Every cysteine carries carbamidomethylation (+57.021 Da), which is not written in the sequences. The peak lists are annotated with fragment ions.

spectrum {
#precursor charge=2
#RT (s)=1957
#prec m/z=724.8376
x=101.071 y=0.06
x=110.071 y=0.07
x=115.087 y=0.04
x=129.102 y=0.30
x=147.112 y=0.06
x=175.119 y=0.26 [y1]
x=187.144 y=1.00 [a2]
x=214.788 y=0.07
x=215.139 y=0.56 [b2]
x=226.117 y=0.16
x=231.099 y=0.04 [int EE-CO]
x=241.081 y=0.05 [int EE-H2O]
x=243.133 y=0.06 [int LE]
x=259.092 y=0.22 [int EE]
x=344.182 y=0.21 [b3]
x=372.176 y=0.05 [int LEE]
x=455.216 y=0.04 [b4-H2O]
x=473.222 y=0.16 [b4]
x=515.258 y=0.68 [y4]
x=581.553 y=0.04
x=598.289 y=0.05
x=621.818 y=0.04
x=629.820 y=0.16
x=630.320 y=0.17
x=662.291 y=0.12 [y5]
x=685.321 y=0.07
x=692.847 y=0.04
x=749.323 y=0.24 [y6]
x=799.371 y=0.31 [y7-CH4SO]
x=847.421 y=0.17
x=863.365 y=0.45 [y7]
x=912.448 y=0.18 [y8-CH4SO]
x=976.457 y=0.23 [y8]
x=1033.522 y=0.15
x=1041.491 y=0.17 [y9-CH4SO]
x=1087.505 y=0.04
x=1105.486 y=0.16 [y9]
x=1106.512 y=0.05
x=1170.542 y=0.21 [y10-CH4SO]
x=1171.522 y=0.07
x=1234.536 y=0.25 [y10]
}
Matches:
1. TLEELNSM[Oxidation]PNER | very strong, 99%
Modifications: oxidation on M8 | Elemental formula: C58H97N17O24S | Error: -0.5 ppm | Share of listed intensity explained: 76% | Cleavages seen: 8 of 11 | Protein match: Uncharacterized protein (A0A7M7HDN0) | Neutral mass: 1447.661 Da | Stretches of unproven order: T1-L2, P9-E11

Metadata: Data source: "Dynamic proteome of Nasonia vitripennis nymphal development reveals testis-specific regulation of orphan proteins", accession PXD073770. organism=Nasonia vitripennis. Tissues crushed in liquid nitrogen, lysed in PBS with 0.1% SDS and protease inhibitors; 15 µg short-run SDS-PAGE, single band in-gel reduced, alkylated, trypsin-digested; label-free nanoLC-MS/MS on Q Exactive HF. The digestion used trypsin. The mass spectrometer used for acquisition was Q Exactive HF.